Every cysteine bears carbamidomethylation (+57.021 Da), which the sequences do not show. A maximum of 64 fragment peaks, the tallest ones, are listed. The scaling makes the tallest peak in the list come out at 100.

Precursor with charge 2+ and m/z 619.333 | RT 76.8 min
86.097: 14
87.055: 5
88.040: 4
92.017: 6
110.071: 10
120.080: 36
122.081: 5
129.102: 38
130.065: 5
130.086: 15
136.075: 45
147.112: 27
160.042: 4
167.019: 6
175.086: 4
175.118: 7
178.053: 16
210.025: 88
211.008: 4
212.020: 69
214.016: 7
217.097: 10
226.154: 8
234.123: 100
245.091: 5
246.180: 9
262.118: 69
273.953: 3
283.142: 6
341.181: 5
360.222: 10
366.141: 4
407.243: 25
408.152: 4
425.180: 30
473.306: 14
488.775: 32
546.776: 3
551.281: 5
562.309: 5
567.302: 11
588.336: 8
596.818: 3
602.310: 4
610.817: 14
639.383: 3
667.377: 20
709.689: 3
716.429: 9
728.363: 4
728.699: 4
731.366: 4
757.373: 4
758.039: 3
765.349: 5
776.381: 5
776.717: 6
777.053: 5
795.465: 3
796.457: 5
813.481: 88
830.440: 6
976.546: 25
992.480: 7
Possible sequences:
- NFYPKDINVK [secure, 99%]
Molecular formula: C58H88N14O16
Calculated monoisotopic mass: 1236.6503 Da
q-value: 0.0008
Precursor neutral mass: 1236.651 Da
Cleavage: one end was not made by the enzyme
Interpreted peaks: 147.112: y1 +K | 246.180: y2 +V | 360.222: y3 +N | 473.306: y4 +I | 588.336: y5 +D | 716.429: y6 +K | 813.481: y7 +P | 407.243: y7²⁺ | 976.546: y8 +Y | 488.775: y8²⁺ | 562.309: y9²⁺ +F | 262.118: b2 +NF | 425.180: b3 +Y | 765.349: b6 +PKD | 992.480: b8 +IN | 129.102: y1-H2O | 130.086: y1-NH3 | 795.465: y7-H2O | 796.457: y7-NH3 | 245.091: b2-NH3 | 408.152: b3-NH3 | 87.055: a1 | 234.123: a2 | 610.817: precursor-NH3²⁺ | 226.154: internal PK | 341.181: internal PKD | 667.377: internal PKDINV | 86.097: L/I immonium | 88.040: D immonium | 120.080: F immonium | 136.075: Y immonium

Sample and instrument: Organisms in this study: Homo sapiens and Mus musculus. The proteins had been digested by trypsin. Recorded on Q Exactive.